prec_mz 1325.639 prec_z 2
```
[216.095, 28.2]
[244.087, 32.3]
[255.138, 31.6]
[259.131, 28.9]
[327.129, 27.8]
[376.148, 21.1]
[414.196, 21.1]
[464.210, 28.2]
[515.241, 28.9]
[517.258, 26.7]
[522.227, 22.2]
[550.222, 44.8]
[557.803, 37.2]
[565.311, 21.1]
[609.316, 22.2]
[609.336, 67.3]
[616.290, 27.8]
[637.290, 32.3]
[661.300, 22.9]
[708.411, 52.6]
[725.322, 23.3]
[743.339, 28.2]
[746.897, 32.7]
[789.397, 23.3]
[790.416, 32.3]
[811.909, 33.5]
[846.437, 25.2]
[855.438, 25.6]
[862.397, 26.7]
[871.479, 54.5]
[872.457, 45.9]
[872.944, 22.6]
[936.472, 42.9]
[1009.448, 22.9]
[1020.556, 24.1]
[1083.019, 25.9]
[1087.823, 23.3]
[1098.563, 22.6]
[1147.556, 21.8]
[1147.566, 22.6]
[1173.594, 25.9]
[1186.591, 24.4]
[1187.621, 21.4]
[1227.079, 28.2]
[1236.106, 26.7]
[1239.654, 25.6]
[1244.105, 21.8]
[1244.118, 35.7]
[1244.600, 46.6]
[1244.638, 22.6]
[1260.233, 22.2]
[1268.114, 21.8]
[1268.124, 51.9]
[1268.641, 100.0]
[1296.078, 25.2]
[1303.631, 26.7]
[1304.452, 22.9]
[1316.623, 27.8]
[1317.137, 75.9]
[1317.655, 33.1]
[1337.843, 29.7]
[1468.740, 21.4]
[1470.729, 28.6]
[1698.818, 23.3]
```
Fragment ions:
| m/z | ion |
|---|---|
| 1317.14 | prec-NH3(2+) |
| 609.34 | y5 |
| 871.48 | y7 |
| 708.41 | y6 |
| 1268.12 | y24(2+) |
| 936.47 | y17(2+) |
| 515.24 | b6 |
| 216.10 | a3 |
| 616.29 | b7 |
| 1316.62 | prec-H2O(2+) |
| 1147.56 | y21(2+) |
| 1468.74 | y13-NH3 |
Sequences that fit:
1) DGALTGTYESAVGNAESRYVLTGRY, highly likely, 90%
PTMs: none
Formula: C114H176N32O41
Matched intensity: 25%
Bonds covered: 8 of 24
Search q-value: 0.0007
Neutral mass: 2649.263 Da
Order not shown by the fragments: G2-L4, T5-G6, E9-R18, L21-Y25

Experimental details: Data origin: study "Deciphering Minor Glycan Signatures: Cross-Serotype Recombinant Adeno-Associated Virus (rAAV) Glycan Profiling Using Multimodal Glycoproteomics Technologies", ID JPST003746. Conditions of this sample: organism: adeno-associated virus (recombinant vector); material: purified recombinant AAV vector preparation. Cleaved with Asp-N. Instrument: timsTOF fleX MALDI-2.